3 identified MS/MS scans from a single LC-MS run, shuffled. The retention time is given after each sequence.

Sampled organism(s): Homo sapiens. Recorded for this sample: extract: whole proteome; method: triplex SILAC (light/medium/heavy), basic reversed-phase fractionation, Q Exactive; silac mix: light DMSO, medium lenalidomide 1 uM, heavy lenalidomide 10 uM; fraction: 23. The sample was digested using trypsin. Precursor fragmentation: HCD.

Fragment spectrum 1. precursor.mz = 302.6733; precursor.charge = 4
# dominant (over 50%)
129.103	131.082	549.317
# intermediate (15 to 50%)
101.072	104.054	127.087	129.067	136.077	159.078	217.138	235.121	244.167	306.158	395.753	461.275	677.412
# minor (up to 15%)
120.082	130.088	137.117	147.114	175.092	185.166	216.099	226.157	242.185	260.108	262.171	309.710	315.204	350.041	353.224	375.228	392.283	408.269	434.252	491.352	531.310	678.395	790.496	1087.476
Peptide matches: {"SAGAMLKPHAPK": 0.99}
Assigned peaks: [(101.072, "AG-CO internal"), (104.054, "imm M"), (129.067, "AG internal"), (129.103, "y1-H2O"), (130.088, "y1-NH3"), (131.082, "a2"), (147.114, "y1"), (159.078, "b2"), (216.099, "b3"), (226.157, "y2-H2O"), (235.121, "PH internal"), (242.185, "LK internal"), (244.167, "y2"), (260.108, "GAM internal"), (306.158, "PHA internal"), (315.204, "y3"), (395.753, "y7^2"), (434.252, "y4-H2O"), (461.275, "y8^2"), (549.317, "y5"), (677.412, "y6"), (790.496, "y7")]
Recorded at 19.8 min

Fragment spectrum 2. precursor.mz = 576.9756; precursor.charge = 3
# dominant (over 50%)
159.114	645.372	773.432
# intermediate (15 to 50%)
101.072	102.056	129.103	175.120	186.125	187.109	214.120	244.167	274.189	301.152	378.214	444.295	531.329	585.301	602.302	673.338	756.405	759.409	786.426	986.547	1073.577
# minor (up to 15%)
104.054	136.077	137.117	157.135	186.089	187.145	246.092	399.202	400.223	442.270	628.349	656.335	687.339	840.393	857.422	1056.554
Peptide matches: {"SVNVNAASGGVQNSGIVR": 0.99}
Assigned peaks: [(101.072, "imm Q"), (159.114, "a2"), (175.120, "y1"), (186.089, "NA internal"), (186.125, "VN-CO internal"), (187.109, "b2"), (214.120, "VN internal"), (274.189, "y2"), (301.152, "b3"), (378.214, "y7-H2O^2"), (399.202, "NVNA internal"), (400.223, "b4"), (444.295, "y4"), (531.329, "y5"), (585.301, "b6"), (628.349, "y6-NH3"), (645.372, "y6"), (656.335, "b7"), (756.405, "y7-NH3"), (773.432, "y7"), (840.393, "b10-NH3"), (857.422, "b10"), (986.547, "y10"), (1056.554, "y11-NH3"), (1073.577, "y11")]
Recorded at 41.7 min

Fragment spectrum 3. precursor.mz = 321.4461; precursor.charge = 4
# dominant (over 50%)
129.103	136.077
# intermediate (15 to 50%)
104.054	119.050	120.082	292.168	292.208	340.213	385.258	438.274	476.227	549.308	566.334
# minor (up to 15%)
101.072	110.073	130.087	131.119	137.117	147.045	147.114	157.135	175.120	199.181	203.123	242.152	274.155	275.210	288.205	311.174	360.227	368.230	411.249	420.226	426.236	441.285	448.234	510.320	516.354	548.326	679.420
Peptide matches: {"YKQALLQYKK": 0.99}
Assigned peaks: [(101.072, "imm Q"), (129.103, "y1-H2O"), (130.087, "y1-NH3"), (136.077, "imm Y"), (147.114, "y1"), (242.152, "LQ internal"), (274.155, "b2-H2O"), (275.210, "y2"), (292.168, "b2"), (340.213, "y5^2"), (420.226, "b3"), (438.274, "y3"), (441.285, "KQAL internal"), (548.326, "y4-H2O"), (549.308, "y4-NH3"), (566.334, "y4"), (679.420, "y5")]
Recorded at 24.4 min